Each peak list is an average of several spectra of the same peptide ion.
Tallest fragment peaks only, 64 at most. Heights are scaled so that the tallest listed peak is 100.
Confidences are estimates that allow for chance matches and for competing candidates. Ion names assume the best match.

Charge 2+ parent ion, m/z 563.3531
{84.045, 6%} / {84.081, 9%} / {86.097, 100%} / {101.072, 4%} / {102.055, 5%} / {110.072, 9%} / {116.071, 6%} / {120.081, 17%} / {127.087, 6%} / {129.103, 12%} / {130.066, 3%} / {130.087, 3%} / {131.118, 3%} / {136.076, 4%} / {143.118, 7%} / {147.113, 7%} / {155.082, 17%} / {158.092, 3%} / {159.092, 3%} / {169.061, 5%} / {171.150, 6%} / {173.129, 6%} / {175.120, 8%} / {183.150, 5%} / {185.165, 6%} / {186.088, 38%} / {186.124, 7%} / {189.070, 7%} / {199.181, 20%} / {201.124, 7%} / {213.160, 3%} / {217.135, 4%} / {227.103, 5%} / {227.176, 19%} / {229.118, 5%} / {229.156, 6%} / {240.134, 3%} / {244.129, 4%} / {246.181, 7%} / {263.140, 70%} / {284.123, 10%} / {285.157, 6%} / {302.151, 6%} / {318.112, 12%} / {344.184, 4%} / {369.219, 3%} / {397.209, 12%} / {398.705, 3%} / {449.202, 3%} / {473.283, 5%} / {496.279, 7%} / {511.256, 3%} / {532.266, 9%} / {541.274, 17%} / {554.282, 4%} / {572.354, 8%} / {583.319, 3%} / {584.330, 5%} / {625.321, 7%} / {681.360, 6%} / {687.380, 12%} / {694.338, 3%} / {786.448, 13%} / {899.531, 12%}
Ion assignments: 175.12 -> y1 +R, 473.28 -> y4 +ALN, 572.35 -> y5 +V, 687.38 -> y6 +D, 786.45 -> y7 +V, 899.53 -> y8 +I, 227.18 -> b2 +LL, 158.09 -> y1-NH3, 199.18 -> a2, 86.10 -> imm(L/I)
Likeliest peptide: LLIVDVALNR (99%)
Chemical formula: C51H92N14O14 | Explained intensity: 31%

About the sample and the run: The sample derives from Escherichia coli. The experiment used HCD for fragmentation.